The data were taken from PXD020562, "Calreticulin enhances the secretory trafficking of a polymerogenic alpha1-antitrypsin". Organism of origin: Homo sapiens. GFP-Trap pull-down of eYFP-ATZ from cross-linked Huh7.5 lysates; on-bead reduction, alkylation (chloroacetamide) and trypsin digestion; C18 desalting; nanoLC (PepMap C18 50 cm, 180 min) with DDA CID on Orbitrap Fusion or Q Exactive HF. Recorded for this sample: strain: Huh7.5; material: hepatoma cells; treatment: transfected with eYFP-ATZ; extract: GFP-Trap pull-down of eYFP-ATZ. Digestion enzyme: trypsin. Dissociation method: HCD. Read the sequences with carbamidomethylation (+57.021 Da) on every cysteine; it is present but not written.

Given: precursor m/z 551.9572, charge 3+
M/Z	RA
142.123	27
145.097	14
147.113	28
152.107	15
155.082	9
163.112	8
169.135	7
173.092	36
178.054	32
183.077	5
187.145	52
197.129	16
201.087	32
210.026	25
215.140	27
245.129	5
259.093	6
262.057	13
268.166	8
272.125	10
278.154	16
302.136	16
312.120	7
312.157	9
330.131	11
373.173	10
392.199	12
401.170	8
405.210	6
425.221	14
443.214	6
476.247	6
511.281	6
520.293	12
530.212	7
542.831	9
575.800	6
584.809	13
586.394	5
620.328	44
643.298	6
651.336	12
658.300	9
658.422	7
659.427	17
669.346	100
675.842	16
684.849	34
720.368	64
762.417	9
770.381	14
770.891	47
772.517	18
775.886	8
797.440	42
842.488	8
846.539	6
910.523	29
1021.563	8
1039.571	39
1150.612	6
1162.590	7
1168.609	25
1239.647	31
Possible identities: {"LTAEAEELKPFFMK": "very high"}
PTMs: none; Elemental formula: C77H120N16O22S; Precursor mass error: +0.8 ppm; Backbone bonds with an ion: 12 of 13; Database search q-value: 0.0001; From protein: Sterol O-acyltransferase 1 (SOAT1, P35610); Neutral mass: 1652.850 Da
Peak labels: 669.346 is y5 | 720.368 is y12++ | 187.145 is a2 | 770.891 is y13++ | 620.328 is y10++ | 797.440 is y6 | 1039.571 is y8 | 173.092 is internal TA | 684.849 is y11++ | 201.087 is internal AE | 1239.647 is y10 | 910.523 is y7 | 147.113 is y1 | 215.140 is b2 | 1168.609 is y9 | 675.842 is y11-H2O++ | 302.136 is internal TAE | 197.129 is b2-H2O | 278.154 is y2 | 425.221 is y3 | 145.097 is internal TA-CO | 584.809 is y9++ | 392.199 is internal PFF | 520.293 is y8++ | 330.131 is internal EAE | 373.173 is internal TAEA | 272.125 is internal AEA | 155.082 is internal TA-H2O | 268.166 is b3-H2O | 401.170 is internal AEAE | 1021.563 is y8-H2O | 312.120 is internal EAE-H2O | 259.093 is internal EE | 575.800 is y9-H2O++ | 511.281 is y8-H2O++ | 443.214 is internal AEEL | 245.129 is internal PF | 183.077 is internal AE-H2O